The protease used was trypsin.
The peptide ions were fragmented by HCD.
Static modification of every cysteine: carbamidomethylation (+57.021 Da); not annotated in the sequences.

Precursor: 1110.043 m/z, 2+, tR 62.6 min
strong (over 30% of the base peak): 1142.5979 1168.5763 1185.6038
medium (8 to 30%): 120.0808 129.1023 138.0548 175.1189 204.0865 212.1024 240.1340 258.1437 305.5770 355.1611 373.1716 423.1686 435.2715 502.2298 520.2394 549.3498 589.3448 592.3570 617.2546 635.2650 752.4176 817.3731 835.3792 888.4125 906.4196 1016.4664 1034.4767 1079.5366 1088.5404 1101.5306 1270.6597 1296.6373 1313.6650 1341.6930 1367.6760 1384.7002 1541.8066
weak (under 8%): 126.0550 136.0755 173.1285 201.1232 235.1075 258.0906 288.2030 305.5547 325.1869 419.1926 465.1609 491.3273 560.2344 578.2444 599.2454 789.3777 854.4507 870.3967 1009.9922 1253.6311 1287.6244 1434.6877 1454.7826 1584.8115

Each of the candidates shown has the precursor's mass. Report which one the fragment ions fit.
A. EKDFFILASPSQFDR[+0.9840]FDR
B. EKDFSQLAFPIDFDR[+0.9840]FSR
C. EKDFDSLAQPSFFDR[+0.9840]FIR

Option C.

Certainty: 90%
Matched peaks: y9 = 1185.6038, y9-NH3 = 1168.5763, y11 = 1384.7002, b9 = 1034.4767, b2-H2O = 240.1340, y1 = 175.1189, y4 = 592.3570, b5 = 635.2650, y10 = 1313.6650, b3 = 373.1716, b5-H2O = 617.2546, b3-H2O = 355.1611, b9-H2O = 1016.4664, y3 = 435.2715, y10-NH3 = 1296.6373, y11-NH3 = 1367.6760, b8 = 906.4196, b7-H2O = 817.3731, imm F = 120.0808, b7 = 835.3792, b2 = 258.1437, b4 = 520.2394, b4-H2O = 502.2298, b8-H2O = 888.4125, precursor-NH3^2 = 1101.5306, y2 = 288.2030, internal SF = 235.1075, y13 = 1584.8115, y6 = 854.4507, internal SL = 201.1232, internal DFDS = 465.1609, internal SL-CO = 173.1285